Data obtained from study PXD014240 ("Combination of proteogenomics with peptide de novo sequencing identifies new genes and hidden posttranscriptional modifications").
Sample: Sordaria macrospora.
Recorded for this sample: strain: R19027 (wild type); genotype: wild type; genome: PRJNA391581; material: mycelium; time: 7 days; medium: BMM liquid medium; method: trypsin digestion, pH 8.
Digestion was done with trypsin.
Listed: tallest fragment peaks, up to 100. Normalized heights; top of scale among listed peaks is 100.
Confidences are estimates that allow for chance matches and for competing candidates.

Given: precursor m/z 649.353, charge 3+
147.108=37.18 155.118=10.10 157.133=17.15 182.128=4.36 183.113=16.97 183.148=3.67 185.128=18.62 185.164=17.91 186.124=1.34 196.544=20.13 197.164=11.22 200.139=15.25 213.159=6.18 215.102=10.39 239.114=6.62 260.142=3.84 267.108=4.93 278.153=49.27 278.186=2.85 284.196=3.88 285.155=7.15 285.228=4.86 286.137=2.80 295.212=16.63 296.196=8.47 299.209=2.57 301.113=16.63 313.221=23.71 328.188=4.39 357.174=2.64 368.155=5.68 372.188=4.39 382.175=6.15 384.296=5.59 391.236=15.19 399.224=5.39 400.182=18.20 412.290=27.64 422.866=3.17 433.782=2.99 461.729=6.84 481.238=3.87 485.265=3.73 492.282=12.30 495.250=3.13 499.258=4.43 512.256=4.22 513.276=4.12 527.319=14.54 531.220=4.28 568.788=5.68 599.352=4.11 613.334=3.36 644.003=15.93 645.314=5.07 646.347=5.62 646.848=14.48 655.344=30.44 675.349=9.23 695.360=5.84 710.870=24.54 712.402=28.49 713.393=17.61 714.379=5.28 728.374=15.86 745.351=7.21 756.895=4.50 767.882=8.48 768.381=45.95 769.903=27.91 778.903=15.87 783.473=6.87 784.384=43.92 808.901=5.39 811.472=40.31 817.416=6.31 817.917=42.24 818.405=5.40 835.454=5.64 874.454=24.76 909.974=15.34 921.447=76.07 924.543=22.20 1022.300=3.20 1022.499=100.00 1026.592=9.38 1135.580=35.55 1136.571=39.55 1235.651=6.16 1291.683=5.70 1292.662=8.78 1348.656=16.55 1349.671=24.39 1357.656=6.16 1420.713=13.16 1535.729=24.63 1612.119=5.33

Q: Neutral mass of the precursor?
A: That works out to 1945.037 Da: (m/z − 1.00728) × 3.

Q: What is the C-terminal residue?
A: K (lysine).

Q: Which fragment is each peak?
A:
| m/z | ion |
|---|---|
| 157.133 | internal AI-CO |
| 182.128 | b2-H2O |
| 183.113 | b2-NH3 |
| 185.128 | internal AI |
| 185.164 | internal IV-CO |
| 200.139 | b2 |
| 213.159 | internal IV |
| 215.102 | internal VD |
| 239.114 | internal TH |
| 260.142 | y2-H2O |
| 267.108 | internal HE |
| 278.153 | y2 |
| 284.196 | internal AIV |
| 285.155 | internal AGGV |
| 285.228 | a3 |
| 286.137 | internal VDA |
| 295.212 | b3-H2O |
| 296.196 | b3-NH3 |
| 301.113 | internal DAGG |
| 313.221 | b3 |
| 328.188 | b7++ |
| 368.155 | internal THE |
| 384.296 | a4 |
| 391.236 | y3 |
| 399.224 | internal AIVD |
| 412.290 | b4 |
| 481.238 | internal ITHE |
| 492.282 | y4 |
| 527.319 | b5 |
| 531.220 | internal THEY |
| 646.347 | b13++ |
| 655.344 | y5 |
| 695.360 | b8-NH3 |
| 712.402 | b8 |
| 767.882 | y14++ |
| 769.903 | b15-NH3++ |
| 783.473 | a9 |
| 784.384 | y6 |
| 808.901 | y15-NH3++ |
| 811.472 | b9 |
| 817.416 | y15++ |
| 921.447 | y7 |
| 924.543 | b10 |
| 1022.499 | y8 |
| 1135.580 | y9 |
| 1291.683 | b13 |

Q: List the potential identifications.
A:
1) KAIVDAGGVITHEYTLMK	0.99